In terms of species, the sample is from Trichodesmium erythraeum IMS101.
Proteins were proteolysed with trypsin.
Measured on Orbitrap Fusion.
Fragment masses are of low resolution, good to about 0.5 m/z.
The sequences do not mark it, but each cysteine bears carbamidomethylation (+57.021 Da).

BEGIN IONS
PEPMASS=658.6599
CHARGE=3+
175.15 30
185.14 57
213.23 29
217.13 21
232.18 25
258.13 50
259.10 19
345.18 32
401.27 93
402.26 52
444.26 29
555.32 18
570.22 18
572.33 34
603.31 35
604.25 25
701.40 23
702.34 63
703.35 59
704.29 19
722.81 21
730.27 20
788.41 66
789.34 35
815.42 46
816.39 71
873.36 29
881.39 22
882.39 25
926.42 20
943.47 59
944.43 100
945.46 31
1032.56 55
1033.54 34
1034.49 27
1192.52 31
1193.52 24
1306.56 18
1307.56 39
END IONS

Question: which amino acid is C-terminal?
R, arginine.

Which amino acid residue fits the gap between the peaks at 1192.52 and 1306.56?
The residue mass of asparagine (N) is 114.04, which matches the gap of 114.04.

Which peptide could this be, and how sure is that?
IVFGNHNCPFSEQVIGR
Reliability: secure

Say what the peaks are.
y1: 175.15
a2: 185.14
b2: 213.23
y2: 232.18
y3: 345.18
y4: 444.26
y5-NH3: 555.32
y5: 572.33
y6: 701.40
y12++: 722.81
y7: 788.41
y7 isotope: 789.34
b14++: 815.42
y15++: 881.39
y9: 1032.56
y9 isotope: 1033.54
y10: 1192.52
y10 isotope: 1193.52
y11: 1306.56

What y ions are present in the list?
y1, y2, y3, y4, y5, y6, y7, y9, y10, y11, y12 and y15.

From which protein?
Putative transcriptional regulator (Tery_0202, Q119Y3), residues 102 to 118.